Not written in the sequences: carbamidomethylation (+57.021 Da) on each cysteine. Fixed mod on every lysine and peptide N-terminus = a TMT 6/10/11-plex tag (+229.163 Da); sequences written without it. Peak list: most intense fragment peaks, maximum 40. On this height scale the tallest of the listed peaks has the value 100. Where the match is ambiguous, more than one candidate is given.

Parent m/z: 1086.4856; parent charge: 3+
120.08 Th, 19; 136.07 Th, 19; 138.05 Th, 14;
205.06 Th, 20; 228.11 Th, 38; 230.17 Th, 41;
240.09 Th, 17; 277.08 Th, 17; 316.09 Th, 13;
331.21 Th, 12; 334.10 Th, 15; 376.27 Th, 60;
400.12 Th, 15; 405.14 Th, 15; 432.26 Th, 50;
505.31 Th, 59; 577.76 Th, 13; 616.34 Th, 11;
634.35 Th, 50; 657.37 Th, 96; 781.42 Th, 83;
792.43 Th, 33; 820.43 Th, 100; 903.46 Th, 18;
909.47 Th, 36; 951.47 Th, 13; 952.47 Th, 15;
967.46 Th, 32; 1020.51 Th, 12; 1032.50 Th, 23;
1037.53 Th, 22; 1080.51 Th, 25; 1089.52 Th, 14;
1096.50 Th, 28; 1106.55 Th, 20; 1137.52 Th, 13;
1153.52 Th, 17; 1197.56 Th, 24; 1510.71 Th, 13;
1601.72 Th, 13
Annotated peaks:
y1: 376.27
y2: 505.31
y3: 634.35
y4: 781.42
y5: 909.47
y6: 1037.53
y7: 1197.56
y10: 1601.72
b1: 331.21
b2: 432.26
b4: 657.37
b5: 820.43
b6: 967.46
b7: 1096.50
b8: 1153.52
y3-18: 616.34
y6-17: 1020.51
b6-64: 903.46
b7-64: 1032.50
b8-64: 1089.52
a5: 792.43
internal GM[Oxidation]: 205.06
internal M[Oxidation]E: 277.08
internal M[Oxidation]EG-18: 316.09
internal M[Oxidation]EG: 334.10
internal M[Oxidation]EQ: 405.14
F immonium: 120.08
Y immonium: 136.07
tag ion: 230.17
Ranking: {"TTPQYM[Oxidation]EGM[Oxidation]EQVFEQCQQFEEK": 0.99}
PTMs: oxidation on M6 and oxidation on M9
Elemental formula: C134[13C]8H215N31[15N]2O48S3
Monoisotopic mass: 3256.4768 Da
Precursor error: -12.8 ppm
Share of listed intensity explained: 83%
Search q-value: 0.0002
From protein: Protein kinase C and casein kinase substrate in neurons protein 1 (Pacsin1, Q61644)
Protein's organism: Mus musculus

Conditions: Sample species: Mus musculus. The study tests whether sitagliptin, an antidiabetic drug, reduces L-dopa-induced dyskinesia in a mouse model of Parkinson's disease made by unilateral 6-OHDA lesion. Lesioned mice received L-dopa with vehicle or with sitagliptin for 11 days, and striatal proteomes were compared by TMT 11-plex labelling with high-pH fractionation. Recorded for this sample: run type: fraction series; material: striatum; mixed conditions: vehicle + L-dopa and sitagliptin + L-dopa; fraction: fraction 11. Digest: trypsin. Measured on Orbitrap Exploris 240 (HCD).